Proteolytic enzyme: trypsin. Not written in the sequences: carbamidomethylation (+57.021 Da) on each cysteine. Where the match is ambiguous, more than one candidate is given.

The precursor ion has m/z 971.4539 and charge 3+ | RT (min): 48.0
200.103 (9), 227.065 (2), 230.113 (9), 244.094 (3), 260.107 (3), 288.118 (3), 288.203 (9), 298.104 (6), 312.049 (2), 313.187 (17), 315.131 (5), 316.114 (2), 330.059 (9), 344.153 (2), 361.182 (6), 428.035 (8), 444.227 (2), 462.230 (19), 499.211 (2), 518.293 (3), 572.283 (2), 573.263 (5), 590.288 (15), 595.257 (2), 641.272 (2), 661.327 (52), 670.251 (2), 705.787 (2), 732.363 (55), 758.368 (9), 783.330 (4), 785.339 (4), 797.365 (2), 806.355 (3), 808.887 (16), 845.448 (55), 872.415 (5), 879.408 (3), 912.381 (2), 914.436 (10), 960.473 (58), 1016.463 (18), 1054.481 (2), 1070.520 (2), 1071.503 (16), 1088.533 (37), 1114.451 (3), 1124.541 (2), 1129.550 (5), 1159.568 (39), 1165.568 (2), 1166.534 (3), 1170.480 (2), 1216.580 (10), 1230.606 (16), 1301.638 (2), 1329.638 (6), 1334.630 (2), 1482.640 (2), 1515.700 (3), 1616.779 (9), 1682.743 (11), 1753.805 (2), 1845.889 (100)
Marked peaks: y9 at 960.473; y7 at 732.363; y8 at 845.448; y6 at 661.327; y11 at 1159.568; y10 at 1088.533; y4 at 462.230; b3 at 313.187; y10-NH3 at 1071.503; y12 at 1230.606; y5 at 590.288; b15 at 1682.743; QT internal at 230.113; AQ internal at 200.103; y3 at 361.182; DEA-H2O internal at 298.104; AQD internal at 315.131; y5-NH3 at 573.263; QM internal at 260.107; b14++ at 806.355; QD internal at 244.094; TGE internal at 288.118; b10 at 1165.568; b5 at 572.283; y10-H2O at 1070.520; y3-NH3 at 344.153; y13 at 1301.638; b4 at 444.227; DEA internal at 316.114
Proposed sequence: LAQMQQLSHQSDDEAAAQDLAAQTGER 0.99
PTMs: none
Molecular formula: C117H190N38O47S
Calculated mass: 2911.3366 Da
Precursor error: +1.1 ppm
Bonds covered: 15 of 26
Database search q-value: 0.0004
Precursor neutral mass: 2911.340 Da
Order not shown by the fragments: L1-Q3, Q6-Q10, S11-E14, G25-R27